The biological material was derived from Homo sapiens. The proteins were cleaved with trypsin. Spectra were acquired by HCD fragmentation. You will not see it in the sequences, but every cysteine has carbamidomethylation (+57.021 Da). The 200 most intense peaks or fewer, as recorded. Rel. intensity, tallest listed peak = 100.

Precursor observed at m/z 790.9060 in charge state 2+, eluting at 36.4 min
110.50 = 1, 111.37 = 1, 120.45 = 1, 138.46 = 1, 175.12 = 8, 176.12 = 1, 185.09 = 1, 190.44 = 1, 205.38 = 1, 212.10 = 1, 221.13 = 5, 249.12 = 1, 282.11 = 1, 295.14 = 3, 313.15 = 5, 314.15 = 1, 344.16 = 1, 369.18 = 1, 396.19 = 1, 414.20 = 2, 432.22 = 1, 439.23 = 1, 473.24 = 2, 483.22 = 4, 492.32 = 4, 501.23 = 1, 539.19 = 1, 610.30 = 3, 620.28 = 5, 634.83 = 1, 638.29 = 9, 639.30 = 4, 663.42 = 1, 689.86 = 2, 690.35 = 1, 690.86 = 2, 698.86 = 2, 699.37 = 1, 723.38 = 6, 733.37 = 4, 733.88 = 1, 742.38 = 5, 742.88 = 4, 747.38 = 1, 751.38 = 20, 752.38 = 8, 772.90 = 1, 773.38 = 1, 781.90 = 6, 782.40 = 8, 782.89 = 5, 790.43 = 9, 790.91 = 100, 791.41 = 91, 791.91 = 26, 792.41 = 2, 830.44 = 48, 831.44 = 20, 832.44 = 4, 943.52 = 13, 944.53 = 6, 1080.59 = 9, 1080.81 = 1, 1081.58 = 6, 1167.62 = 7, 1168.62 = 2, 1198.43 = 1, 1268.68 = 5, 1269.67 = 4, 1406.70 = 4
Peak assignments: 175.12 y1, 432.22 y4, 830.44 y8, 943.52 y9, 1080.59 y10, 1167.62 y11, 1268.68 y12, 634.83 y12²⁺, 698.86 y13²⁺, 742.38 y14²⁺, 185.09 b2, 313.15 b3, 414.20 b4, 501.23 b5, 638.29 b6, 751.38 b7, 1406.70 b14, 689.86 y13-H2O²⁺, 295.14 b3-H2O, 396.19 b4-H2O, 483.22 b5-H2O, 620.28 b6-H2O, 733.37 b7-H2O, 473.24 a5, 610.30 a6, 723.38 a7, 781.90 p-H2O²⁺, 782.40 p-NH3²⁺, 790.91 p²⁺, 439.23 int TSHL, 176.12 y1 iso1, 314.15 b3 iso1, 639.30 b6 iso1, 690.35 y13-H2O²⁺ iso1, 690.86 y13-H2O²⁺ iso2, 699.37 y13²⁺ iso1, 742.88 y14²⁺ iso1, 752.38 b7 iso1, 782.89 p-NH3²⁺ iso1, 791.41 p²⁺ iso1, 791.91 p²⁺ iso2, 792.41 p²⁺ iso3, 831.44 y8 iso1, 832.44 y8 iso2, 944.53 y9 iso1, 1081.58 y10 iso1, 1168.62 y11 iso1
Top hit: PSQTSHLPTSLAADR, high
Molecular formula: C66H109N21O24
Error: +1.3 ppm
Explained intensity: 92%
Protein: Uncharacterized protein C19orf44 (C19orf44, Q9H6X5)
Taxon: Homo sapiens
Observed mass: 1579.797 Da